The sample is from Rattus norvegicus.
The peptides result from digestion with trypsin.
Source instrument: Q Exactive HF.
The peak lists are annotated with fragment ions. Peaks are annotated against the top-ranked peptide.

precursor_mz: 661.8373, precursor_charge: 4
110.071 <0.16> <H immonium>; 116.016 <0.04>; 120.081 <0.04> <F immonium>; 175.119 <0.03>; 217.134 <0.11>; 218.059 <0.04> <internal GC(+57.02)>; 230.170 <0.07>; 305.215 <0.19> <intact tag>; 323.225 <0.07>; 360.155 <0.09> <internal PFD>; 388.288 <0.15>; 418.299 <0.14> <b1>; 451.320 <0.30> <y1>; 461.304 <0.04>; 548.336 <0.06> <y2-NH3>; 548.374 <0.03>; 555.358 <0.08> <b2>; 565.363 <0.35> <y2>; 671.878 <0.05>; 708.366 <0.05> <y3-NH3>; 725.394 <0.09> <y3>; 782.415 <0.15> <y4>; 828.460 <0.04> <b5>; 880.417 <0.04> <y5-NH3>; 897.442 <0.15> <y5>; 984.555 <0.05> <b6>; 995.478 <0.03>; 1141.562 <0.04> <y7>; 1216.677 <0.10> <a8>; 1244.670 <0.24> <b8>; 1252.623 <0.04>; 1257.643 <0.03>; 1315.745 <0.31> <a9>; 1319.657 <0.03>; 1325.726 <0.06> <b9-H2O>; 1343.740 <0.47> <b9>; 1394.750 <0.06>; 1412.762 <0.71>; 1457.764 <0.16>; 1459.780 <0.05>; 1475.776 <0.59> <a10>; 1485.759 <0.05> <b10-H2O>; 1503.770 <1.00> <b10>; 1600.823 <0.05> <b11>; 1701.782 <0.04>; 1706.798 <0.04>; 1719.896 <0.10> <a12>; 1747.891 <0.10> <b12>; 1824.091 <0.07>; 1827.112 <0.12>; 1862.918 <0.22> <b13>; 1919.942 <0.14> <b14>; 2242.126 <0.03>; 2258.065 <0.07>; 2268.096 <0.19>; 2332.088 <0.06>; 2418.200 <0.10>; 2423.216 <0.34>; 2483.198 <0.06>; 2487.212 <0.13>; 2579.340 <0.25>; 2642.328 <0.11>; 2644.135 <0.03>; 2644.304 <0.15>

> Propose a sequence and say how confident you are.
(+304.21)-IHTGDRPYVC(+57.02)PFDGC(+57.02)NK(+304.21) (99%)